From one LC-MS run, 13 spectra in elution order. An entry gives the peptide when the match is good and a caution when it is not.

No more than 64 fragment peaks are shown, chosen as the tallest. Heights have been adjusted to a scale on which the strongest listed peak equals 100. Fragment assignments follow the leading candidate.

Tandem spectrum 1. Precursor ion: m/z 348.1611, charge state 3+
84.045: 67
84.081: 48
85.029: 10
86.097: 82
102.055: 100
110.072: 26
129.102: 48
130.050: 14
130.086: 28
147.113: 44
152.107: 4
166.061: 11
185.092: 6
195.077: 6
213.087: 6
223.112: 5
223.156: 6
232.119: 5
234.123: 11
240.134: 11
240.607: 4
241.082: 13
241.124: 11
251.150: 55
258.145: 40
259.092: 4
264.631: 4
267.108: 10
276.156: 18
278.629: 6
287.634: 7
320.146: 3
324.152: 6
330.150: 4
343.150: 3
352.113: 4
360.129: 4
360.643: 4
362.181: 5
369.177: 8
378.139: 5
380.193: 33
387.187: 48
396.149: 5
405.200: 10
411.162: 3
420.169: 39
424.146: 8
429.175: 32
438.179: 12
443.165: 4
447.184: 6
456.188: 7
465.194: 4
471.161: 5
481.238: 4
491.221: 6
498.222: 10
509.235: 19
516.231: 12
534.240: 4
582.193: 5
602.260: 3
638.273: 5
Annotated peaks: y1+ +K = 147.113 | y2+ +E = 276.156 | y3+ +E = 405.200 | y4+ +E = 534.240 | y7++ +HEE = 465.194 | b2+ +LH = 251.150 | b3+ +E = 380.193 | b4+ +E = 509.235 | b5+ +E = 638.273 | y1-H2O+ = 129.102 | y1-NH3+ = 130.086 | y2-H2O+ = 258.145 | y3-H2O+ = 387.187 | y4-H2O+ = 516.231 | y7-H2O++ = 456.188 | b3-H2O+ = 362.181 | b4-H2O+ = 491.221 | a2+ = 223.156 | a4+ = 481.238 | int. EE-H2O = 241.082 | int. EE = 259.092 | int. HE = 267.108 | int. HEE-H2O = 378.139 | int. HEE = 396.149 | imm(E-H2O) = 84.045 | imm(K-NH3) = 84.081 | imm(L/I) = 86.097 | imm(E) = 102.055 | imm(H) = 110.072
Sequences that fit:
1) LHEEEEEK (confidence 99%)
Molecular formula: C43H67N11O19; Theoretical neutral mass: 1041.4615 Da; Precursor mass error: +0.0 ppm; Bond coverage: 7 of 7; Taxon: Bos taurus

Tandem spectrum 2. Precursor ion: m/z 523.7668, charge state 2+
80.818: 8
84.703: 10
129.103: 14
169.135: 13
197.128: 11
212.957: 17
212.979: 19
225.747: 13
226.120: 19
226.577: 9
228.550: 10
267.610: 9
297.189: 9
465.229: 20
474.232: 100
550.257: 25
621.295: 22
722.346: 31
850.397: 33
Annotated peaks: y4+ = 474.232 | y7+ +NVY = 850.397 | b2+ +VP = 197.128 | y8-H2O++ = 465.229 | a2+ = 169.135
Sequences that fit:
1) VPNVYPSDR (confidence 85%)
Molecular formula: C46H71N13O15; Theoretical neutral mass: 1045.5193 Da; Precursor mass error: -0.2 ppm; Bond coverage: 2 of 8; Taxon: Bos taurus

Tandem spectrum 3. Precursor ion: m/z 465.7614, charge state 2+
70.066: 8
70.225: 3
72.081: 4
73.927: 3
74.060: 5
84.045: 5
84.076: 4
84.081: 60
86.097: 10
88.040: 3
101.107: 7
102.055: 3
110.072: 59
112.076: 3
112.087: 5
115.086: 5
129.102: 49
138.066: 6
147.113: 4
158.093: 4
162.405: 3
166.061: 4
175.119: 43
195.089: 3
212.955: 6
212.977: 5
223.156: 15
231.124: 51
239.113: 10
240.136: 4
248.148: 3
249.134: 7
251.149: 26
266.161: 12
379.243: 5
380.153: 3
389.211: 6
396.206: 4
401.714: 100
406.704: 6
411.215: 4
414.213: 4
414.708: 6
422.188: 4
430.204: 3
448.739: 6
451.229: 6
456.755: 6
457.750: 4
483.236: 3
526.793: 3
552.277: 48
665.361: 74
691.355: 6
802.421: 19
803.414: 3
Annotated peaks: y1+ +R = 175.119 | y3+ +VD = 389.211 | y4+ +Y = 552.277 | y5+ +L = 665.361 | y6+ +H = 802.421 | y6++ = 401.714 | b2+ +KH = 266.161 | b3+ +L = 379.243 | y1-NH3+ = 158.093 | b2-H2O+ = 248.148 | b2-NH3+ = 249.134 | a1+ = 101.107 | parent-H2O++ = 456.755 | int. HL-CO = 223.156 | int. HL = 251.149 | int. HLY = 414.213 | imm(V) = 72.081 | imm(K-NH3) = 84.081 | imm(L/I) = 86.097 | imm(D) = 88.040 | imm(H) = 110.072 | imm(R-NH3) = 112.087
Sequences that fit:
1) KHLYVDR (confidence 99%)
Molecular formula: C42H67N13O11; Theoretical neutral mass: 929.5083 Da; Precursor mass error: -0.1 ppm; Bond coverage: 5 of 6; Taxon: Bos taurus

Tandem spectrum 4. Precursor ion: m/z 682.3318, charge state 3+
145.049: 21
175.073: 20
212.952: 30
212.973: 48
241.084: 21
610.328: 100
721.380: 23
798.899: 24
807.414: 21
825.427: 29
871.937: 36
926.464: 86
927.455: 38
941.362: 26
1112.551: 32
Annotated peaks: y5+ = 610.328 | y7+ +SQ = 825.427 | y8+ +T = 926.464 | y15++ = 807.414 | y16++ +E = 871.937 | b2+ +SS = 175.073 | y15-NH3++ = 798.899 | y17-NH3++ = 927.455
Sequences that fit:
1) SSQEETLSASVTSQPTHQK (confidence 90%)
Molecular formula: C83H137N25O35; Theoretical neutral mass: 2043.9709 Da; Precursor mass error: +1.3 ppm; Bond coverage: 6 of 18; Taxon: Bos taurus

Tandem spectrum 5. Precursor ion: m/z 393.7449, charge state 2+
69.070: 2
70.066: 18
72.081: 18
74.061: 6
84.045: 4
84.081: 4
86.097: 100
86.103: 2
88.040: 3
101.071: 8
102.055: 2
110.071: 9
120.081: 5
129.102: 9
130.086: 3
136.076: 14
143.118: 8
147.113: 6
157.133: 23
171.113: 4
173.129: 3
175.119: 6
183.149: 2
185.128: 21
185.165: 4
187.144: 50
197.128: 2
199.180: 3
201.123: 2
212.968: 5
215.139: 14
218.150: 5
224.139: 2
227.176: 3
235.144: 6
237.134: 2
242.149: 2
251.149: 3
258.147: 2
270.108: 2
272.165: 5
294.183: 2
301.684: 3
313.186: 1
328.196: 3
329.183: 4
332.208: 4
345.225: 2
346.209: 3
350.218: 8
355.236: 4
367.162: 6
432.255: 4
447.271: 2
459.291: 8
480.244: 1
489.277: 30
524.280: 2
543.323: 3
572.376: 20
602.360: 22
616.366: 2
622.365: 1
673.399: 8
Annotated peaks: y1+ +R = 175.119 | y3+ +GL = 345.225 | y4+ +S = 432.255 | y5+ +G = 489.277 | y6+ +I = 602.360 | y6++ = 301.684 | y7+ +A = 673.399 | b2+ +LA = 185.128 | b4+ +IG = 355.236 | y3-NH3+ = 328.196 | a2+ = 157.133 | int. IG-CO = 143.118 | int. IG = 171.113 | int. AIG = 242.149 | int. AIGS = 329.183 | imm(L/I) = 86.097
Sequences that fit:
1) LAIGSGLR (confidence 99%)
Molecular formula: C34H63N11O10; Theoretical neutral mass: 785.4759 Da; Precursor mass error: -0.9 ppm; Bond coverage: 6 of 7; Taxon: Bos taurus

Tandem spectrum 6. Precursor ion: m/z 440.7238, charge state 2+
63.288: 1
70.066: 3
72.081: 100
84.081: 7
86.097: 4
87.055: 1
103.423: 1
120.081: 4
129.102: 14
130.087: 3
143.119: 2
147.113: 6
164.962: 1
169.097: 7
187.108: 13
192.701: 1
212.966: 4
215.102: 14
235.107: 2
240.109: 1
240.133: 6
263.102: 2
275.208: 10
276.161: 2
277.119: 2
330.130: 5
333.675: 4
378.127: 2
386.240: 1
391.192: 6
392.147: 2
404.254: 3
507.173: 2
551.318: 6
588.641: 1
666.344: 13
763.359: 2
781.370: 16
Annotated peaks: y1+ +K = 147.113 | y3+ +KE = 404.254 | y4+ +F = 551.318 | y4++ = 276.161 | y5+ +D = 666.344 | y5++ = 333.675 | y6+ +D = 781.370 | y6++ = 391.192 | b2+ +VD = 215.102 | b3+ +D = 330.130 | y1-H2O+ = 129.102 | y1-NH3+ = 130.087 | y3-H2O+ = 386.240 | y6-H2O+ = 763.359 | a2+ = 187.108 | int. DF-CO = 235.107 | int. DF = 263.102 | int. DDF = 378.127 | imm(V) = 72.081 | imm(K-NH3) = 84.081 | imm(F) = 120.081
Sequences that fit:
1) VDDFKEK (confidence 95%)
Molecular formula: C39H61N9O14; Theoretical neutral mass: 879.4338 Da; Precursor mass error: -0.9 ppm; Bond coverage: 5 of 6; Taxon: Bos taurus

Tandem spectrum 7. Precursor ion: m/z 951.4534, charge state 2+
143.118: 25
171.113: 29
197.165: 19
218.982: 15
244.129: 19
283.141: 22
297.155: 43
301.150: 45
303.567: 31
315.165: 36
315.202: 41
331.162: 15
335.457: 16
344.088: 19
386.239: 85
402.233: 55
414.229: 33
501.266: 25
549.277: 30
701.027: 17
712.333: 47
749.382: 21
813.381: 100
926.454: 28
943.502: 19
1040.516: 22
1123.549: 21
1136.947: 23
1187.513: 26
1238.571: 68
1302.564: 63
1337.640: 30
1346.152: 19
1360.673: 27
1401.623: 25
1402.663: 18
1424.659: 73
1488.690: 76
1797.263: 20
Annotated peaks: y3+ +PAK = 315.202 | y4+ +S = 402.233 | y5+ +M[+15.9949] = 549.277 | y6+ +Y = 712.333 | y7+ +T = 813.381 | y8+ +I = 926.454 | y9+ +N = 1040.516 | y11+ +DM[+15.9949] = 1302.564 | y12+ +V = 1401.623 | y13+ +S = 1488.690 | b2+ +GI = 171.113 | b4+ +SG = 315.165 | b5+ +V = 414.229 | b6+ +S = 501.266 | y7-CH4SO+ = 749.382 | y10-CH4SO+ = 1123.549 | y11-CH4SO+ = 1238.571 | y12-CH4SO+ = 1337.640 | b4-H2O+ = 297.155 | a2+ = 143.118 | a5+ = 386.239 | int. SGV = 244.129 | int. SGVS = 331.162
Sequences that fit:
1) GISGVSVDM[+15.9949]NITYM[+15.9949]SPAK (confidence 99%)
Molecular formula: C80H132N20O29S2; Theoretical neutral mass: 1900.8911 Da; Precursor mass error: +0.6 ppm; Bond coverage: 12 of 17; Taxon: Bos taurus

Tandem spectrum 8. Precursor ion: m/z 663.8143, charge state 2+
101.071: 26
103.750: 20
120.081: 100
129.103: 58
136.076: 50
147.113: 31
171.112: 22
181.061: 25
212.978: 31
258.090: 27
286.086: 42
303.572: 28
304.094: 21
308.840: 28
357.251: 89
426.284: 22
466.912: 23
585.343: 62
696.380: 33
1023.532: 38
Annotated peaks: y1+ +K = 147.113 | y3+ +PL = 357.251 | y5+ +PM = 585.343 | y8+ +FYQ = 1023.532 | b2+ +EC[+71.0371] = 304.094 | y1-H2O+ = 129.103 | y6-NH3+ = 696.380 | b2-H2O+ = 286.086 | imm(Q) = 101.071 | imm(F) = 120.081 | imm(Y) = 136.076
Sequences that fit:
1) EC[+71.0371]FYQPMPLK (confidence 90%)
Molecular formula: C61H91N13O16S2; Theoretical neutral mass: 1325.6148 Da; Precursor mass error: -0.6 ppm; Bond coverage: 4 of 9; Taxon: Bos taurus

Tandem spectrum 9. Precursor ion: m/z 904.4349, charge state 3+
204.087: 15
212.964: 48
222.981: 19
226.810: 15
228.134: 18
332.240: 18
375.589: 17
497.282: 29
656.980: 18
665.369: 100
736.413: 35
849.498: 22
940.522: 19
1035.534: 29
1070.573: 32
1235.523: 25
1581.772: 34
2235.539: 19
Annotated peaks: y4+ = 497.282 | y6+ +PA = 665.369 | y7+ +A = 736.413 | y8+ +L = 849.498 | b10+ = 1235.523
Sequences that fit:
1) QSTHFSTMEWPIDGGTSLAPAPPQR (confidence 60%)

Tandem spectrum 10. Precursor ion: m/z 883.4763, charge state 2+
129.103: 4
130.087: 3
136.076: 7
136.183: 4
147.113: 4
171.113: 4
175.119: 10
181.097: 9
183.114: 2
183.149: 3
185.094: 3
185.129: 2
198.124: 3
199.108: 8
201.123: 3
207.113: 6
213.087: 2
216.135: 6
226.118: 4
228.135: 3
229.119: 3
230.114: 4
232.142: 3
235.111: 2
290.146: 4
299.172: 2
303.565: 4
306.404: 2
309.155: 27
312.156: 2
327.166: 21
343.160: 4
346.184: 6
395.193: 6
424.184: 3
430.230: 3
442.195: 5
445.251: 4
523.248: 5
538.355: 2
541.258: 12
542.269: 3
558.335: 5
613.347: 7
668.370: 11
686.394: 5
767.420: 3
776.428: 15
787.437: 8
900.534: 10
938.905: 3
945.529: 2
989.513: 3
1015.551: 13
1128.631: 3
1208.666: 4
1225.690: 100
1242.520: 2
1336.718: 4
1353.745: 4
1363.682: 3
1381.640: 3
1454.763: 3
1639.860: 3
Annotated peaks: y1+ +R = 175.119 | y2+ +G = 232.142 | y3+ +N = 346.184 | y4+ +V = 445.251 | y5+ +L = 558.335 | y6+ +Q = 686.394 | y7+ +T = 787.437 | y8+ +L = 900.534 | y9+ +D = 1015.551 | y10+ +I = 1128.631 | y11+ +P = 1225.690 | y11++ = 613.347 | y12+ +Q = 1353.745 | y14++ +PT = 776.428 | b3+ +VDP = 312.156 | b5+ +TQ = 541.258 | y11-NH3+ = 1208.666 | y12-NH3+ = 1336.718 | y12-H2O++ = 668.370 | y14-H2O++ = 767.420 | b4-H2O+ = 395.193 | b5-H2O+ = 523.248 | int. PT-CO = 171.113 | int. PT-H2O = 181.097 | int. DP-CO = 185.094 | int. QP-CO = 198.124 | int. PT = 199.108 | int. ID-CO = 201.123 | int. DP = 213.087 | int. QP = 226.118 | int. ID = 229.119 | int. TQ = 230.114 | int. PTQ-H2O = 309.155 | int. PTQ = 327.166 | int. DPTQ = 442.195
Sequences that fit:
1) VDPTQPIDLTQLVNGR (confidence 99%)
Molecular formula: C76H128N22O26; Theoretical neutral mass: 1764.9370 Da; Precursor mass error: +0.6 ppm; Bond coverage: 14 of 15; Taxon: Bos taurus

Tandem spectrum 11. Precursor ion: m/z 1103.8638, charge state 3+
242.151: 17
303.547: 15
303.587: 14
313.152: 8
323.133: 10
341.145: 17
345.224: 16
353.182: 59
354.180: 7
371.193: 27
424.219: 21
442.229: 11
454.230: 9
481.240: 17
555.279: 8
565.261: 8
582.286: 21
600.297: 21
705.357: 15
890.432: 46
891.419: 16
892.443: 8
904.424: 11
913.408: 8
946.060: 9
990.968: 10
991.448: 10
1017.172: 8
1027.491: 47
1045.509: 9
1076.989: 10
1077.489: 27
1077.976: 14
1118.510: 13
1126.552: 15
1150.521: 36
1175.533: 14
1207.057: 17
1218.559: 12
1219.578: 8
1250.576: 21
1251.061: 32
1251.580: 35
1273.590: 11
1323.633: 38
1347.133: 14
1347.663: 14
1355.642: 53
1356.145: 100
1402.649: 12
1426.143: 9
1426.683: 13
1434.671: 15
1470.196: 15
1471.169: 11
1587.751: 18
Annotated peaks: y3+ +GLR = 345.224 | y7+ = 705.357 | y7++ = 353.182 | y9+ +GQ = 890.432 | y10+ +H = 1027.491 | y11+ +V = 1126.552 | y12+ +M[+15.9949] = 1273.590 | y15+ +SQV = 1587.751 | y18++ +TYE = 990.968 | y20++ +GD = 1076.989 | y21++ +F = 1150.521 | y22++ +L = 1207.057 | y23++ +S = 1250.576 | y25++ +PL = 1355.642 | y27++ +GT = 1434.671 | y28++ +A = 1470.196 | b3+ +ELQ = 371.193 | b4+ +A = 442.229 | b6+ +GT = 600.297 | y11-NH3++ = 555.279 | y21-CH4SO++ = 1118.510 | y25-CH4SO++ = 1323.633 | y25-NH3++ = 1347.133 | y27-NH3++ = 1426.143 | b4-H2O+ = 424.219 | b5-H2O+ = 481.240 | b6-H2O+ = 582.286 | int. LQ = 242.151 | y25++ M+1 = 1356.145
Sequences that fit:
1) ELQAGTPLSLFGDTYESQVM[+15.9949]VHGQGSSEGLR (confidence 99%)
Molecular formula: C141H221N39O51S; Theoretical neutral mass: 3308.5619 Da; Precursor mass error: +2.3 ppm; Bond coverage: 15 of 30; Taxon: Bos taurus

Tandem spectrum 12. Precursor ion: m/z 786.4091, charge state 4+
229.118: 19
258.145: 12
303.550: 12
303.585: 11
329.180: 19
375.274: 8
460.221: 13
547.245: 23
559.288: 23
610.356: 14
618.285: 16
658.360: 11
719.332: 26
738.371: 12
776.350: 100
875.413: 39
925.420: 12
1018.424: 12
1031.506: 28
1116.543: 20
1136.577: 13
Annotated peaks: y4+ = 547.245 | y5+ +A = 618.285 | y6+ +T = 719.332 | y7+ +G = 776.350 | y8+ +V = 875.413 | y10+ +GV = 1031.506 | b3+ +SGL = 258.145 | b4+ +A = 329.180 | b5+ +M = 460.221 | b6+ +V = 559.288 | b7+ +V = 658.360 | b12+ = 1116.543 | int. PSAQLL = 610.356
Sequences that fit:
1) SGLAMVVNGSAEPSAQLLVSSIGVVGTAEENR (confidence 90%)
Molecular formula: C132H224N38O48S; Theoretical neutral mass: 3141.5976 Da; Precursor mass error: +3.1 ppm; Bond coverage: 12 of 31

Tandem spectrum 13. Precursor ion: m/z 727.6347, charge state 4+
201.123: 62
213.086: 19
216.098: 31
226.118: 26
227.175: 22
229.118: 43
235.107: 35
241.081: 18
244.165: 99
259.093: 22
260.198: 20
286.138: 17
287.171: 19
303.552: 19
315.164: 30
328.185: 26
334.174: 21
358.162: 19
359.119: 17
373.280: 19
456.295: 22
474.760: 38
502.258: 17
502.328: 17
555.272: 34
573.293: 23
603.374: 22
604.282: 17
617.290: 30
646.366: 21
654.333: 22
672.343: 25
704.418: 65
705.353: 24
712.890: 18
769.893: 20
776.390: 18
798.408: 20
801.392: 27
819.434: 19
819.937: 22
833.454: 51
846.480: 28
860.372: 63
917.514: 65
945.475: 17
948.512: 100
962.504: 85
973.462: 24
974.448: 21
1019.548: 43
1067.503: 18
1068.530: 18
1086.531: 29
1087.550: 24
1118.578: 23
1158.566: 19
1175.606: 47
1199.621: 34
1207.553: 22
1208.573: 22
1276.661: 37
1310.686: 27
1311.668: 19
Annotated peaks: y2+ +LK = 260.198 | y3+ +L = 373.280 | y4+ +E = 502.328 | y5+ +T = 603.374 | y6+ +T = 704.418 | y7+ +E = 833.454 | y8+ +E = 962.504 | y10+ +GV = 1118.578 | y11+ +G = 1175.606 | y12+ +T = 1276.661 | b2+ +LL = 227.175 | b9+ = 1086.531 | b10+ +L = 1199.621 | y8-NH3+ = 945.475 | y11-NH3+ = 1158.566 | b9-H2O+ = 1068.530 | int. TGG = 216.098 | int. GVE = 286.138 | int. VTGG = 315.164 | int. YAV = 334.174 | int. VEE = 358.162 | int. DQD = 359.119 | int. PQYLD = 617.290
Sequences that fit:
1) LLPQYLDQDLYAVVTGGVEETTELLK (confidence 99%)
Molecular formula: C132H211N29O44; Theoretical neutral mass: 2906.5165 Da; Precursor mass error: -2.3 ppm; Bond coverage: 13 of 25; Taxon: Bos taurus

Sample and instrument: The sample was prepared from Bos taurus. Recorded for this sample: strain: German Holstein; material: kidney cortex and medulla; medium: total mixed ration, 15% crude protein. Protease: trypsin. Spectra from Q Exactive HF.